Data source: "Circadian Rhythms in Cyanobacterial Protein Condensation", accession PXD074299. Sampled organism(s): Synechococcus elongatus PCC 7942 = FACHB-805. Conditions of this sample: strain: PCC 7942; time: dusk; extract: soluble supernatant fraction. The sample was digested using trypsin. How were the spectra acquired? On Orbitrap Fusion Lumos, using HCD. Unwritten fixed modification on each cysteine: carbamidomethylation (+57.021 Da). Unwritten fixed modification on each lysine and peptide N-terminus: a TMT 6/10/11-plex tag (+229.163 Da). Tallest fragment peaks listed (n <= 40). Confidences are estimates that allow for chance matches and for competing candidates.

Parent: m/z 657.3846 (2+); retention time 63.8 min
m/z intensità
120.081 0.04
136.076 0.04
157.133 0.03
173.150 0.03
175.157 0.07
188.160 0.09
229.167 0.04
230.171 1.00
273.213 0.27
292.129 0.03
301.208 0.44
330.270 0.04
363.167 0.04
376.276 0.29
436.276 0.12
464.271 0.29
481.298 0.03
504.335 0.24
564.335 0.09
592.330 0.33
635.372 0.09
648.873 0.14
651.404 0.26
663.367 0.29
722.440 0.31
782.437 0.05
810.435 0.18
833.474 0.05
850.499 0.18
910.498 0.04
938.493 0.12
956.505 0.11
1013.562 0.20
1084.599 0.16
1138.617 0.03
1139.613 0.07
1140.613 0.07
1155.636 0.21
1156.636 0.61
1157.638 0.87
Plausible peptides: {"AYQAFQK": 0.99}
Chemical formula: C56[13C]8H98N12[15N]2O15; Matched intensity: 67%; Bonds covered: 6 of 6; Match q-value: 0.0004; Protein: Large ribosomal subunit protein uL10 (rplJ, Q31QK5); Position in protein: 96-102; Order not shown by the fragments: none
Peak assignments:
230.171  cleaved tag
301.208  b1
592.330  b3
722.440  y4
663.367  b4
464.271  b2
376.276  y1
273.213  a1
651.404  y3
504.335  y2
1013.562  y6
810.435  b5
850.499  y5
648.873  precursor-NH3^2
938.493  b6
436.276  a2
564.335  a3
635.372  a4
833.474  y5-NH3
782.437  a5
136.076  imm. Y
910.498  a6
363.167  internal YQA
120.081  imm. F
292.129  internal YQ